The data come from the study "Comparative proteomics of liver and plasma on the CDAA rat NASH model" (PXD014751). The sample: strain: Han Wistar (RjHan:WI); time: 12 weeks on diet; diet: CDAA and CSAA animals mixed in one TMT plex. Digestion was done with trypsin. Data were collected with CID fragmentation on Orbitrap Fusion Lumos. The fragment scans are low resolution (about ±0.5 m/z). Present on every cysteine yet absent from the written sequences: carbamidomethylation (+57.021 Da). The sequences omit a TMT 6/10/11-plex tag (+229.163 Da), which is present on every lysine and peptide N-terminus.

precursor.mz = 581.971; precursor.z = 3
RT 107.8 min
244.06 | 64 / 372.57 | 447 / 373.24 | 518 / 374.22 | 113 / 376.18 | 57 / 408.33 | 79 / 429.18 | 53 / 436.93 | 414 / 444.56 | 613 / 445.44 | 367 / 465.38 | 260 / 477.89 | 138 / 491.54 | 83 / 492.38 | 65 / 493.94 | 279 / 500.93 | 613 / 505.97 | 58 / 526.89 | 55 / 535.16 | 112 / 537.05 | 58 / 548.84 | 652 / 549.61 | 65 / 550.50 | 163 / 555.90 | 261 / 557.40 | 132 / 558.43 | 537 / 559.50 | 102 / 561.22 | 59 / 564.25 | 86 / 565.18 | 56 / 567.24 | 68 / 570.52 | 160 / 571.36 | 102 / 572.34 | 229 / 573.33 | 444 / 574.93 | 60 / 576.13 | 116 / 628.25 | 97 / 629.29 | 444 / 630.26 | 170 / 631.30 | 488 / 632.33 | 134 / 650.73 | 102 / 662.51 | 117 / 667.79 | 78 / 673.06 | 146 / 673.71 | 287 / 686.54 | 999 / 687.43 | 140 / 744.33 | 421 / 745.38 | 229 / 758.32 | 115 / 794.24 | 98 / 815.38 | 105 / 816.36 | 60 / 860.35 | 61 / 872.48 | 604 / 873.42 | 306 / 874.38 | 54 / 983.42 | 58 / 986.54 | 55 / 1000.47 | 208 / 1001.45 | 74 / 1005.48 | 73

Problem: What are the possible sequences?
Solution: MGNVIQGGEGQAPTR 0.99

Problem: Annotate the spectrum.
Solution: 373.24: y3; 572.34: y5; 629.29: y6; 758.32: y7; 815.38: y8; 408.33: y8++; 436.93: y9++; 1000.47: y10; 500.93: y10++; 557.40: y11++; 631.30: b4; 744.33: b5; 465.38: b7++; 986.54: b8; 493.94: b8++; 558.43: b9++; 650.73: b11++; 686.54: b12++; 983.42: y10-NH3; 872.48: b6 or y9; 576.13: prec-H2O+++; 374.22: y3 iso1; 630.26: y6 iso1; 632.33: b4 iso1; 745.38: b5 iso1; 816.36: y8 iso1; 1001.45: y10 iso1